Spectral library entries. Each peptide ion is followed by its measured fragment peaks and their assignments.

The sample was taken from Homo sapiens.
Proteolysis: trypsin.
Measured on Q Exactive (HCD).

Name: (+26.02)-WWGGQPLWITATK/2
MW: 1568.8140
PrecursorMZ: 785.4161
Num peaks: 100
110.07 12
115.09 4
120.08 100
126.05 5
129.07 7
129.10 34 y1-H2O
130.07 18
130.09 8 y1-NH3
132.08 2
136.08 33
143.12 4
144.08 5
147.11 9 y1
155.08 7
156.08 19
158.10 79
159.08 6
159.09 22 imm. W
168.08 9
169.08 4
169.13 6
170.06 9
171.11 4
173.13 5
175.12 9
183.15 16
184.07 5
185.09 4
185.11 48 a1
187.07 12
187.09 3
196.08 19
197.13 7
199.18 5
200.10 10
201.12 7
211.14 10
212.10 5
214.10 14
215.14 4
226.12 8
228.13 2
233.16 7
240.11 7
248.16 10 y2
254.09 13
260.20 2
261.12 4
261.16 3
268.17 4
270.12 7
274.09 4
282.09 20
289.12 7
319.20 6 y3
334.14 18
339.11 12
356.14 15
360.19 3
371.19 24 a2
397.22 13 internal-PLW
399.18 10 b2
420.24 22 y4
423.26 5
425.21 3
465.28 8 y8²⁺
467.17 9
510.31 5 internal-PLWI
524.28 6
530.25 3
533.33 18 y5
564.22 2
623.34 6
639.33 5
641.28 3 b5
677.31 2
682.39 2 internal-PLWITA
717.32 8
719.41 19 y6
819.46 6
830.40 8
876.48 15
911.54 4 y8-H2O
929.55 50 y8
947.52 7
975.53 4
977.49 5
978.48 6
1047.56 10
1064.51 5
1065.52 6
1103.53 2
1114.63 5 y10
1121.52 23
1122.53 24
1171.65 30 y11
1234.62 6
1235.61 9
1257.70 4
1357.73 10 y12
Confidence: good, 90%

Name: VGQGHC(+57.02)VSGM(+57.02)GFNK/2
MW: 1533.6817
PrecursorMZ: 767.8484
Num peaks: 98
110.07 5 imm. H
120.08 2 imm. F
129.10 19 a2
130.09 4 y1-NH3
147.11 8 y1
157.10 4 b2
164.12 1
167.09 2
174.12 2
175.12 2
177.10 2
186.09 2
195.09 5
209.09 2
226.12 8
243.11 2 internal-GQG
243.15 3 y2-H2O
244.13 5 y2-NH3
257.16 1 a3
261.16 24 y2
271.10 2
285.13 3
285.16 3
342.18 2 b4
355.12 2 internal-GHC(+57.02)
380.17 2 internal-GQGH
408.22 3 y3
430.21 3
451.24 10 a5
465.25 6 y4
479.24 10 b5
496.27 1
497.73 2
511.73 4
521.73 2
531.26 4
536.24 2
540.20 1
544.75 12
548.27 2
555.74 2
562.26 1
562.76 2
564.25 2 b11²⁺
571.26 27
573.26 10
585.26 8
588.28 2
592.75 1
605.30 4
611.28 3 a6
619.78 2
628.28 5
628.78 7
633.77 3
637.29 4
639.27 9 b6
642.28 14
646.35 2
647.33 2
648.28 3
651.29 3
656.35 3
657.28 3
665.37 1
665.80 18
671.29 2
674.38 3
674.87 1
675.31 3
691.29 1
692.34 14
697.82 3
698.32 4
706.33 11
706.83 19
710.34 2 y6
715.34 100
738.33 8 b7
791.41 8
807.36 2 b8-H2O
825.37 5 b8
857.38 2
882.38 2 b9
883.39 2
934.41 2
951.44 19
965.42 2
982.45 4
1022.44 2
1070.46 1 b10
1088.49 6
1141.52 6
1145.52 11
1169.52 7
1283.56 3
1284.56 3
1301.57 2
Confidence: good, 90%